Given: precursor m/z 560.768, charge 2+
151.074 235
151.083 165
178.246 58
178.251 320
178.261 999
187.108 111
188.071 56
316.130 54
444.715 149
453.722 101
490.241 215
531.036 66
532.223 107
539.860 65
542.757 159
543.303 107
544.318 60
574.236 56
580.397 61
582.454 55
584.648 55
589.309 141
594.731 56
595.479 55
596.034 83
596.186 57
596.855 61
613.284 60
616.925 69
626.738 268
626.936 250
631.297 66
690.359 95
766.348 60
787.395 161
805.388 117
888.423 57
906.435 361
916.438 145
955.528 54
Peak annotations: 490.24 is y_3 +REW | 589.31 is y_4 +V | 690.36 is y_5 +T | 805.39 is y_6 +D | 906.44 is y_7 +T | 453.72 is y_7++ | 532.22 is b_5 | 631.30 is b_6 +V | 787.40 is b_7 +R | 916.44 is b_8 +E | 316.13 is y_2-H2O | 888.42 is y_7-H2O | 444.72 is y_7-H2O++ | 613.28 is b_6-H2O | 187.11 is a_2
Best candidate: DVTDTVREW - 99%
Cleavages seen: 7 of 8 | Protein: Transforming growth factor beta-3 proprotein (TGFB3, P10600) | Taxon: Homo sapiens | Stretches of unproven order: D1-V2

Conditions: Origin (species): Homo sapiens. Recorded for this sample: material: brain tumor tissue; clinical group: medulloblastoma; extract: HLA class I immunoprecipitation (W6/32). The peptides under study were measured in the absence of a protease digestion step. Fragmentation by CID; spectra measured on Orbitrap Fusion Lumos.